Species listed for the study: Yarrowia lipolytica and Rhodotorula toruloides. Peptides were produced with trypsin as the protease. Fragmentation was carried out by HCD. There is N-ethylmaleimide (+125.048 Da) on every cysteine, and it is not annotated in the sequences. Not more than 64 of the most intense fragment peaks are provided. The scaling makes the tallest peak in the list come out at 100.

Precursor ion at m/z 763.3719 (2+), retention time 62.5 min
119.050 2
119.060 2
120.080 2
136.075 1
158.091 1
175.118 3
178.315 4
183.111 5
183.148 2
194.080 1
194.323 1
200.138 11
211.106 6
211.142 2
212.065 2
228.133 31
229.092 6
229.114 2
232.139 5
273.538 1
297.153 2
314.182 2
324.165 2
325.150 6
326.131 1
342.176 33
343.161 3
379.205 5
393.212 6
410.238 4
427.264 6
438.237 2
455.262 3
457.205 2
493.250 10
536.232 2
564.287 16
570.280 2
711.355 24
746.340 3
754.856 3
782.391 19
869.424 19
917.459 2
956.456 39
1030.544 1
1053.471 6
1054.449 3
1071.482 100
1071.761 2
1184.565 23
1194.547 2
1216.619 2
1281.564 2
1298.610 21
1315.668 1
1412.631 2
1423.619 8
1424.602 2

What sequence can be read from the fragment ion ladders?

Precursor record: m/z 763.3719 | charge 2+ | neutral mass 1524.729 Da.

We read the y series from the C-terminus, starting from water plus a proton (19.018):
y1 175.118: +156.100 = R
y2 232.139: +57.021 = G
y3 379.205: +147.066 = F
y4 493.250: +114.045 = N
y5 564.287: +71.037 = A
y6 711.355: +147.068 = F
y7 782.391: +71.036 = A
y8 869.424: +87.033 = S
y9 956.456: +87.032 = S
y10 1071.482: +115.026 = D
y11 1184.565: +113.083 = L/I
y12 1298.610: +114.045 = N
MH+ exceeds the last y ion by 227.13, corresponding to perhaps A + R, or L/I + N, or Q + V (order unknown)

b ladder (N-terminus first), start = proton (1.007):
b2 228.133: +227.126 = perhaps A + R, or L/I + N, or Q + V (order unknown)
b3 342.176: +114.043 = N
b4 455.262: +113.086 = L/I
b5 570.280: +115.018 = D

That gives [227.126]NLDSSAFANFGR; these steps do not settle the rest. L stands for leucine or isoleucine, which have the same mass.

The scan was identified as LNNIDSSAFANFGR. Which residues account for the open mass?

LN weighs 227.127, for the gap of 227.126.
Calculated mass 1524.732 Da; observed 1524.729 Da.

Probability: 99%
Fragment assignments:
* 175.118 = y1
* 232.139 = y2
* 379.205 = y3
* 493.250 = y4
* 564.287 = y5
* 711.355 = y6
* 782.391 = y7
* 869.424 = y8
* 956.456 = y9
* 1071.482 = y10
* 1184.565 = y11
* 1298.610 = y12
* 228.133 = b2
* 342.176 = b3
* 455.262 = b4
* 570.280 = b5
* 158.091 = y1-NH3
* 1053.471 = y10-H2O
* 1054.449 = y10-NH3
* 211.106 = b2-NH3
* 324.165 = b3-H2O
* 325.150 = b3-NH3
* 438.237 = b4-NH3
* 200.138 = a2
* 314.182 = a3
* 427.264 = a4
* 754.856 = parent-NH3(2+)
* 229.092 = internal-NN
* 343.161 = internal-NID
* 457.205 = internal-NNID
* 120.080 = imm(F)